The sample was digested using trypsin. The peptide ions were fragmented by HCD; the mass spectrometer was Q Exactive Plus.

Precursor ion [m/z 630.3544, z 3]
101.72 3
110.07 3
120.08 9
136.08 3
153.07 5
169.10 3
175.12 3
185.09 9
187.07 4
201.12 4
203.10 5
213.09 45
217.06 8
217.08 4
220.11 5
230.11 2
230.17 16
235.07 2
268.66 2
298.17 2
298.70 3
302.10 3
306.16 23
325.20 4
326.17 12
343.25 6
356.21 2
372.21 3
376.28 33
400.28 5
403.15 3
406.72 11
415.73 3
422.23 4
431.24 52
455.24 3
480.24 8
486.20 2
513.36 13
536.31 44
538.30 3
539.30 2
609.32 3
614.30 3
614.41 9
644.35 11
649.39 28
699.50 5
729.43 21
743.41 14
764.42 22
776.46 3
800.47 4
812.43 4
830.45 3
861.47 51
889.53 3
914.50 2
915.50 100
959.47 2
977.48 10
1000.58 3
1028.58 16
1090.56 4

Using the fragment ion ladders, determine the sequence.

The neutral mass of the precursor (m/z 630.3544, 3+) is 1888.041 Da.

We read the y series from the C-terminus, starting from water plus a proton (19.018):
y1 376.28: +357.26 = K(+229.16)
y2 536.31: +160.03 = C(+57.02)
y3 649.39: +113.08 = L/I
y4 764.42: +115.03 = D
y5 861.47: +97.05 = P
The last y ion falls 1027.58 short of MH+, which corresponds to a gap, not read here

Reading the b ions from the N-terminus, with a proton (1.007) as the start:
b1 343.25: +342.24 = L/I with the terminal +229.16
b2 400.28: +57.03 = G
b3 513.36: +113.08 = L/I
b4 614.41: +101.05 = T
b5 729.43: +115.02 = D
b6 800.47: +71.04 = A
b7 915.50: +115.03 = D
b8 1028.58: +113.08 = L/I

(+229.16)-LGLTDADIPDLC(+57.02)K(+229.16) is the matched peptide, and its calculated mass is 1888.038 Da. Note that the steps do not separate L from I.

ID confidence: confident
Ion assignments:
mz,ion
915.50,b(7)
431.24,y(5)^2
861.47,y(5)
213.09,int(PD)
536.31,y(2)
376.28,y(1)
649.39,y(3)
764.42,y(4)
729.43,b(5)
1028.58,b(8)
230.17,tag ion
513.36,b(3)
326.17,int(DIP)
614.41,b(4)
185.09,int(PD-CO)
343.25,b(1)
400.28,b(2)
800.47,b(6)
187.07,int(DA)
217.08,int(TD)
422.23,y(5)-H2O^2
325.20,y(3)^2
302.10,int(DAD)
1000.58,a(8)
403.15,int(TDAD)
486.20,int(PDLC(+57.02))
268.66,y(2)^2